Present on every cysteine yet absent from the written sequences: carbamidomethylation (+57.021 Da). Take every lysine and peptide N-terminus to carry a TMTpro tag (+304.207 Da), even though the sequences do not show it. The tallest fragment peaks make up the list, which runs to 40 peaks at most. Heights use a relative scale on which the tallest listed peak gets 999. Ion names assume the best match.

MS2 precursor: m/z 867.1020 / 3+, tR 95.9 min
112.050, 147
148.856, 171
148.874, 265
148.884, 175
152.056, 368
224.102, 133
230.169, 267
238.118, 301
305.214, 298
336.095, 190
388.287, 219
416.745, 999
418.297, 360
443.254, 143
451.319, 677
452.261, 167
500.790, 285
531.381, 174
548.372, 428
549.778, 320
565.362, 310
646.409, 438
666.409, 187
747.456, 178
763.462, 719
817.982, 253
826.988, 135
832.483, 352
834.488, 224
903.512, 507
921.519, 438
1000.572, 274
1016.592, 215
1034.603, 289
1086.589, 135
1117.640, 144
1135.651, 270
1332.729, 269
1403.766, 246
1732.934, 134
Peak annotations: y1 = 451.319; y2 = 565.362; y3 = 666.409; y4 = 763.462; y7^2+ = 549.778; b1 = 418.297; b2 = 531.381; b3 = 646.409; b4 = 747.456; b5 = 834.488; b6 = 921.519; b7 = 1034.603; b8 = 1135.651; y5-98 = 832.483; y5-98^2+ = 416.745; y6-98^2+ = 452.261; y7-98 = 1000.572; y7-98^2+ = 500.790; b6-18 = 903.512; b7-18 = 1016.592; b8-18 = 1117.640; b10-98 = 1332.729; b11-98 = 1403.766; internal S[Phospho]AP = 336.095; intact tag = 305.214
Shortlist:
1. ILDTSSLTQS[Phospho]APAS[Phospho]PTNK, 98%
PTMs: phosphorylation on S10 and phosphorylation on S14
Error: +0.1 ppm
Matched intensity: 72%
Backbone bonds with an ion: 13 of 17
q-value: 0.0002
Protein match: Regulatory-associated protein of mTOR (Rptor, Q8K4Q0)
Measured neutral mass: 2598.284 Da
Order not shown by the fragments: Q9-A11, P12-S14

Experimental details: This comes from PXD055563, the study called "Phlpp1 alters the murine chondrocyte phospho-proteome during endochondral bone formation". The sample was obtained from Mus musculus. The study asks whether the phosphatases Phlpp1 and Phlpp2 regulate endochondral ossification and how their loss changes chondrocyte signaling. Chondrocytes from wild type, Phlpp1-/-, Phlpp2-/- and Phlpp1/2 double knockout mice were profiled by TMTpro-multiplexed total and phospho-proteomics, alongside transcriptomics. Recorded for this sample: material: chondrocytes; extract: phosphopeptide enriched (Fe-NTA); fraction: 01. Protein digestion was performed with trypsin. The instrument was Orbitrap Fusion Lumos.